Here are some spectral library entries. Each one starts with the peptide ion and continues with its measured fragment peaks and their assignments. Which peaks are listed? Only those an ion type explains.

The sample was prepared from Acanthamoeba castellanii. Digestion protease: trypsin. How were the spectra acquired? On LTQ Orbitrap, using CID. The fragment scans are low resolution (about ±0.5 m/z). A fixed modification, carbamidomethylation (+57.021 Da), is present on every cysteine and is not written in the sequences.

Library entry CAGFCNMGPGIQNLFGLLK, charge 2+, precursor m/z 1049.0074
* 430.41 = 8 "y4"
* 804.51 = 12 "y7"
* 823.41 = 6 "b7-H2O"
* 824.26 = 31 "b7-NH3"
* 825.24 = 10 "b7-NH3 iso1"
* 841.31 = 7 "b7"
* 880.41 = 10 "b8-H2O"
* 898.45 = 10 "b8"
* 932.61 = 24 "y8"
* 1148.41 = 7 "b11-NH3"
* 1165.58 = 15 "b11"
* 1199.80 = 44 "y11"
* 1200.77 = 31 "y11 iso1"
* 1256.76 = 100 "y12"
* 1257.81 = 53 "y12 iso1"
* 1387.86 = 9 "y13"
* 1388.89 = 9 "y13 iso1"
* 1501.93 = 15 "y14"
* 1502.84 = 15 "y14 iso1"
* 1661.94 = 13 "y15"
* 1662.86 = 8 "y15 iso1"
Estimated probability: 99%

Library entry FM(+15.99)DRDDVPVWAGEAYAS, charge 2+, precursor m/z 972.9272
* 597.21 = 12 "y6"
* 796.52 = 16 "b6"
* 803.51 = 14 "b14^2"
* 854.44 = 24 "y8"
* 855.47 = 9 "y8 iso1"
* 895.32 = 79 "b7"
* 896.34 = 24 "b7 iso1"
* 911.49 = 8 "b16-H2O^2"
* 920.65 = 100 "b16^2"
* 1050.63 = 47 "y10"
* 1051.57 = 28 "y10 iso1"
* 1091.53 = 34 "b9"
* 1092.47 = 22 "b9 iso1"
* 1277.84 = 15 "b10"
* 1348.71 = 12 "b11"
Estimated probability: 99%

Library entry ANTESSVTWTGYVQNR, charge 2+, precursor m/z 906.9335
* 417.31 = 22 "y3"
* 516.38 = 19 "y4"
* 671.41 = 20 "b7-H2O"
* 672.31 = 30 "b7-NH3"
* 679.44 = 18 "y5"
* 736.46 = 51 "y6"
* 737.40 = 25 "y6 iso1"
* 772.52 = 14 "b8-H2O"
* 790.40 = 21 "b8"
* 837.41 = 64 "y7"
* 898.20 = 19 "p-H2O^2"
* 1023.68 = 58 "y8"
* 1024.66 = 27 "y8 iso1"
* 1059.51 = 18 "b10-H2O"
* 1060.60 = 11 "b10-H2O iso1"
* 1124.64 = 100 "y9"
* 1125.61 = 47 "y9 iso1"
* 1223.66 = 13 "y10"
* 1280.57 = 15 "b12-NH3"
* 1310.78 = 13 "y11"
* 1311.71 = 11 "y11 iso1"
* 1378.73 = 20 "b13-H2O"
* 1397.65 = 19 "y12"
Estimated probability: 99%